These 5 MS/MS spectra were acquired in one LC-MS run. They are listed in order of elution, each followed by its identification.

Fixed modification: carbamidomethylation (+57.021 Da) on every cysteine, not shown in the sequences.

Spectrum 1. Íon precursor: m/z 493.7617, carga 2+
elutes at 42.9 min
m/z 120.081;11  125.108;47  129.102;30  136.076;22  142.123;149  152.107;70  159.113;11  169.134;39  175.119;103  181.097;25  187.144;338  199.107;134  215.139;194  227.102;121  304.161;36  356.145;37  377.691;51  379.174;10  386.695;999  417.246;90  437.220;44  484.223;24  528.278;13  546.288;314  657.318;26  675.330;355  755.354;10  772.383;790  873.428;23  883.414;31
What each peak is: y1 at 175.119; y2 at 304.161; y3 at 417.246; y4 at 546.288; y5 at 675.330; y6 at 772.383; y6^2 at 386.695; y7 at 873.428; y7^2 at 437.220; b2 at 215.139; y4-18 at 528.278; y5-18 at 657.318; y6-17 at 755.354; y6-18^2 at 377.691; a2 at 187.144; int TP-18 at 181.097; int TP at 199.107; int PE at 227.102; int PEE at 356.145
Candidate: LTPEEIER [99%]
Backbone bonds with an ion: 7 of 7; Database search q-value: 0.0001; Protein's organism: Mus musculus; Observed mass: 985.509 Da

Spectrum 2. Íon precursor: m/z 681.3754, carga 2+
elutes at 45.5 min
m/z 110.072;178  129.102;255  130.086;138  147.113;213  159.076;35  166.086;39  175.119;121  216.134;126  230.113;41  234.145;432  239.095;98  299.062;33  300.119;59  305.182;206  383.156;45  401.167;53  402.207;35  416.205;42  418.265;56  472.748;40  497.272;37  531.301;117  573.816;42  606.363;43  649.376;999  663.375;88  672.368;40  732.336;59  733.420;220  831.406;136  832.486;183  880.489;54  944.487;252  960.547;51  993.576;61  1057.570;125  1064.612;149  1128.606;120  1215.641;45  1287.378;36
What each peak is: y1 at 147.113; y2 at 234.145; y3 at 305.182; y4 at 418.265; b6 at 732.336; b7 at 831.406; b7^2 at 416.205; b8 at 944.487; b8^2 at 472.748; b9 at 1057.570; b10 at 1128.606; b11 at 1215.641; y1-18 at 129.102; y1-17 at 130.086; y2-18 at 216.134; b8-64 at 880.489; b9-64 at 993.576; b10-64 at 1064.612; prec-64^2 at 649.376; prec-18^2 at 672.368
Candidate: VRAEM[Oxidation]EVLLASK [99%]
Backbone bonds with an ion: 6 of 11; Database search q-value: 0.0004; Protein's organism: Mus musculus; Observed mass: 1360.736 Da

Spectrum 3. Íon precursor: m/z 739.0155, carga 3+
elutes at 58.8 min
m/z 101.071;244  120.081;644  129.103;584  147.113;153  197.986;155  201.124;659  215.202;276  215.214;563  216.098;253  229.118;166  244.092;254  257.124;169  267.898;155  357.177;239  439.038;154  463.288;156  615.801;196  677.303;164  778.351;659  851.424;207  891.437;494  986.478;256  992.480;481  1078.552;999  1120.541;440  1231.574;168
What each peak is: y1 at 147.113; y4 at 463.288; y7 at 851.424; y10 at 1078.552; y18^2 at 986.478; b2 at 244.092; y1-18 at 129.103; a2 at 216.098; imm. F at 120.081
Candidate: NEEDAGKM[Oxidation]FVGGLSWDTSKK [90%]
Backbone bonds with an ion: 5 of 19; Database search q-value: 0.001; Protein's organism: Mus musculus; Observed mass: 2214.025 Da

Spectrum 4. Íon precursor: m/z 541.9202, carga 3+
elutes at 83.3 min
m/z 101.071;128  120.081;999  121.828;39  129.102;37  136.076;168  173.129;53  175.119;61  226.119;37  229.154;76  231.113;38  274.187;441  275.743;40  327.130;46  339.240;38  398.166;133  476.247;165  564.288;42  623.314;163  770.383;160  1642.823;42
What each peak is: y1 at 175.119; y2 at 274.187; y4 at 476.247; y5 at 623.314; y6 at 770.383; b3-18 at 327.130; b4-18 at 398.166; imm. Q at 101.071; imm. F at 120.081; imm. Y at 136.076
Candidate: ENTAYFQFFSDVR [90%]
Backbone bonds with an ion: 5 of 12; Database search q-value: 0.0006; Protein's organism: Mus musculus; Observed mass: 1622.739 Da

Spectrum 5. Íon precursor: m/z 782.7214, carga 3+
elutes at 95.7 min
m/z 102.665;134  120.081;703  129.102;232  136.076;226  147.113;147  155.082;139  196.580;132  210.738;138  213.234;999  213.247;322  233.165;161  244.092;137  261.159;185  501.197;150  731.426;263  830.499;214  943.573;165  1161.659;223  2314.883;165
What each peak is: y1 at 147.113; y6 at 731.426; y7 at 830.499; y8 at 943.573; y10 at 1161.659; b6 at 501.197; y1-18 at 129.102; int AGD at 244.092
Candidate: EAGAGDAEADQGIAM[Oxidation]LVTQELLK [90%]
Backbone bonds with an ion: 6 of 22; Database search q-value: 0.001; Protein's organism: Mus musculus; Observed mass: 2345.142 Da

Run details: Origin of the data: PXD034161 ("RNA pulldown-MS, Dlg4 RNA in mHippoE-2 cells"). The sample comes from Mus musculus. The study seeks RNA-binding proteins that prefer m6A-modified RNA, using a biotinylated RNA bait from a known m6A site in the Dlg4 (PSD-95) mRNA 3'-UTR. Lysates of a mouse hippocampal cell line were pulled down with m6A-RNA, unmodified A-RNA or no RNA, and the eluates were compared by proteomics. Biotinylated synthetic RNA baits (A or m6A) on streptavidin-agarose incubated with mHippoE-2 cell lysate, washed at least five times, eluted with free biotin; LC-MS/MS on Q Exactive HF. Recorded for this sample: strain: mHippoE-2; material: hippocampal cell line lysate; extract: RNA pulldown, streptavidin-agarose, biotin elution. The enzyme used for digestion was trypsin. Instrument | Q Exactive HF.